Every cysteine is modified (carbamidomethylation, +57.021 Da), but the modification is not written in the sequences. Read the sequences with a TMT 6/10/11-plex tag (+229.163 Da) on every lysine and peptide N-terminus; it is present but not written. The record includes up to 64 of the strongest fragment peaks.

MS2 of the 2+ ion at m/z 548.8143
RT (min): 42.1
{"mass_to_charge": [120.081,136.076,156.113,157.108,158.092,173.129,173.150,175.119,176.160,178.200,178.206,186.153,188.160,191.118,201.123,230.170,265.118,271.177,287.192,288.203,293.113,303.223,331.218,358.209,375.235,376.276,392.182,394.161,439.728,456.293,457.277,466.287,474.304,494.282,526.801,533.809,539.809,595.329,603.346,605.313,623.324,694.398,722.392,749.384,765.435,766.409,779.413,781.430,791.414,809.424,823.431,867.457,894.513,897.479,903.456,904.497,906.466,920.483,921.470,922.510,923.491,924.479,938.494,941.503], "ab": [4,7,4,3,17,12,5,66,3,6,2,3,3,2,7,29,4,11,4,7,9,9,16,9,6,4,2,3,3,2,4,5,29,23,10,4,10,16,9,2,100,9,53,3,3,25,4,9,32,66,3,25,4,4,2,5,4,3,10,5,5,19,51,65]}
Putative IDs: {"TYEVSLR": "99%"}
Elemental formula: C46[13C]4H82N11[15N]O15; Calculated monoisotopic mass: 1095.6127 Da; Error: +1.2 ppm; Intensity explained: 71%; Source protein: DNA damage-binding protein 1 (Ddb1, Q3U1J4); Protein positions: 192-198; Species: Mus musculus; Order not fixed by the main ion series: none
Peak labels:
175.119 → y1+ +R
288.203 → y2+ +L
375.235 → y3+ +S
474.304 → y4+ +V
603.346 → y5+ +E
766.409 → y6+ +Y
331.218 → b1+ +T
494.282 → b2+ +Y
623.324 → b3+ +E
722.392 → b4+ +V
809.424 → b5+ +S
922.510 → b6+ +L
157.108 → y1-H2O+
158.092 → y1-NH3+
271.177 → y2-NH3+
358.209 → y3-NH3+
456.293 → y4-H2O+
457.277 → y4-NH3+
749.384 → y6-NH3+
605.313 → b3-H2O+
791.414 → b5-H2O+
904.497 → b6-H2O+
303.223 → a1+
466.287 → a2+
595.329 → a3+
694.398 → a4+
781.430 → a5+
894.513 → a6+
539.809 → parent-H2O++
173.129 → int SL-CO
201.123 → int SL
265.118 → int YE-CO
293.113 → int YE
392.182 → int YEV
136.076 → Y immonium
230.170 → cleaved tag

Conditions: Sample organism: Mus musculus. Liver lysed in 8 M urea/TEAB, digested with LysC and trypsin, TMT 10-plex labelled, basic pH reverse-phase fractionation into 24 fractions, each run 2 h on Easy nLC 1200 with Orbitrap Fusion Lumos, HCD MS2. The sample: run type: fraction series; material: liver; genotype: Hlcs floxed; time: 24 h fasted; tmt mix: eGFP-injected control and iCre-injected Hlcs liver knockout; fraction: 17. Protease for the digest: trypsin. Fragmentation was carried out by HCD, with Orbitrap Fusion Lumos as the instrument.